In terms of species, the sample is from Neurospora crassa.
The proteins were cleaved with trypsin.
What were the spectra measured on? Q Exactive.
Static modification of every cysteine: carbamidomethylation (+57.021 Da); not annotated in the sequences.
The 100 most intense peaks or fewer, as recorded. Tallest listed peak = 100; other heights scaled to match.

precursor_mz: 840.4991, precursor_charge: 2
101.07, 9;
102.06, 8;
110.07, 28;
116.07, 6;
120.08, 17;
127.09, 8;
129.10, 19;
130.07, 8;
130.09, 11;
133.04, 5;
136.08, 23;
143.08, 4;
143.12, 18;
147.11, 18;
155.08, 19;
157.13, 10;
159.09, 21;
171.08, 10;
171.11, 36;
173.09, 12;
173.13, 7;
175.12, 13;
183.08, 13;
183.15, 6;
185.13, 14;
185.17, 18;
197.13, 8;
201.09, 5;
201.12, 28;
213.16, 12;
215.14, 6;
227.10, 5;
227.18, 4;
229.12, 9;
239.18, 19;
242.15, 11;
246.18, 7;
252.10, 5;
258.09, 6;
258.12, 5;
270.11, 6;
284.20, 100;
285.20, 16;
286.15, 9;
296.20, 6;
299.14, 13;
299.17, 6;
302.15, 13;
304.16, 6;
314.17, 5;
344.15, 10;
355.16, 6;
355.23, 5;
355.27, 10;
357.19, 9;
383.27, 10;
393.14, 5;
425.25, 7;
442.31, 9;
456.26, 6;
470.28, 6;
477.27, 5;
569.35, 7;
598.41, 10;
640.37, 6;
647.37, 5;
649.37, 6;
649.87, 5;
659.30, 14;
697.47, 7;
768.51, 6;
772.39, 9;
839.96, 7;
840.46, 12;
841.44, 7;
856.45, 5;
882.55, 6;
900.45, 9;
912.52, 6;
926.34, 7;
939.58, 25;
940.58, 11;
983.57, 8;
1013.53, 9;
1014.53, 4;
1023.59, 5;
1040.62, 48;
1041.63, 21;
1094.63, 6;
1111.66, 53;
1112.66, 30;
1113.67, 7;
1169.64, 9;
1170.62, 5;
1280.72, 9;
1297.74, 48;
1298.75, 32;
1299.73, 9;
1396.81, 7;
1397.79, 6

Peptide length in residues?
16 residues.

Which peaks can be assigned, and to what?
147.11 y1 +K
246.18 y2 +V
442.31 y4 +PV
598.41 y5 +R
697.47 y6 +V
768.51 y7 +A
882.55 y8 +N
939.58 y9 +G
1040.62 y10 +T
1111.66 y11 +A
1297.74 y12 +W
649.37 y12^2
1396.81 y13 +V
171.11 b2 +GL
284.20 b3 +L
383.27 b4 +V
569.35 b5 +W
129.10 y1-H2O
130.09 y1-NH3
1094.63 y11-NH3
1280.72 y12-NH3
143.12 a2
355.27 a4
155.08 internal AT-H2O
173.09 internal AT
185.17 internal LV-CO
197.13 internal PV
213.16 internal LV
227.18 internal LL
258.12 internal WA
286.15 internal VW
296.20 internal PVV
357.19 internal VWA
470.28 internal LVWA
159.09 W immonium
285.20 b3 M+1
649.87 y12^2 M+1
940.58 y9 M+1
1041.63 y10 M+1
1112.66 y11 M+1
1113.67 y11 M+2
1298.75 y12 M+1

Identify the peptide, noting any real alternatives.
GLLVWATGNAVRPVVK 0.99

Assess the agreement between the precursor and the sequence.
Error -2.7 ppm vs. calculated m/z 840.5014.

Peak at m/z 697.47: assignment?
m/z 697.47 is labelled y6, which refers to the last 6 residues (VRPVVK), charge 1+.

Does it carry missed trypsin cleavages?
Missed sites: 0.